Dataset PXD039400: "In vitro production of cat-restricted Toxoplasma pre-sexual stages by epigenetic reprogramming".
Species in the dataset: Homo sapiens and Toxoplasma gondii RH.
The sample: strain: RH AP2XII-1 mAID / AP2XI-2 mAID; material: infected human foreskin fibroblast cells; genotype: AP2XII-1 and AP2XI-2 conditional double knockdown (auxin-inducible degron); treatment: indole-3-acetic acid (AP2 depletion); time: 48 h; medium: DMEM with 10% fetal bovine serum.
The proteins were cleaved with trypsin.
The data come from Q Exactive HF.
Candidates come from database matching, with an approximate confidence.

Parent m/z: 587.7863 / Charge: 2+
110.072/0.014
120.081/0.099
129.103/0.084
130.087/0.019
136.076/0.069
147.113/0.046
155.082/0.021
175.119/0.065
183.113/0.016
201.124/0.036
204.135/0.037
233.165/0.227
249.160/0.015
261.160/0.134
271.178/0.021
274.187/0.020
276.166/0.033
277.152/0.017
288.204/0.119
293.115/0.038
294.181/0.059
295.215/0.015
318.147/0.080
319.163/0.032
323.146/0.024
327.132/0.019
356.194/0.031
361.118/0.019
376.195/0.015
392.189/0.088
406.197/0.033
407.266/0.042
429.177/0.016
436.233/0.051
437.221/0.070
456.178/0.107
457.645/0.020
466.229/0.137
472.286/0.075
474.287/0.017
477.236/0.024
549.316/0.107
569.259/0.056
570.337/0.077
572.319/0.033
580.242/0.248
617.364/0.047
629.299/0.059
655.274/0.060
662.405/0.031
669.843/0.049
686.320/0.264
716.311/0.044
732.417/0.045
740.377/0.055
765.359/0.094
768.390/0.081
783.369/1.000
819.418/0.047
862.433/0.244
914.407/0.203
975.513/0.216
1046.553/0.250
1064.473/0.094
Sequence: LFMPGYFDGK (confidence 99%)
Mods: none
Molecular formula: C57H79N11O14S
Precursor error: +4.4 ppm
Share of listed intensity explained: 53%
Bond coverage: 8 of 9
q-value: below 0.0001
Stretches of unproven order: L1-F2
Assignments: immonium F at 120.081; y1-H2O at 129.103; y1-NH3 at 130.087; immonium Y at 136.076; y1 at 147.113; PG internal at 155.082; y2 at 204.135; a2 at 233.165; b2 at 261.160; PGY internal at 318.147; y3 at 319.163; y7²⁺ at 392.189; y4 at 466.229; PGYFD internal at 580.242; y5 at 629.299; y6 at 686.320; y7-H2O at 765.359; y7 at 783.369; y8 at 914.407
Probable second peptide in the scan: KAIYEYLFK [z=2] - y2 at 294.181; y3 at 407.266; b6 at 768.390; y6 at 862.433; y8 at 1046.553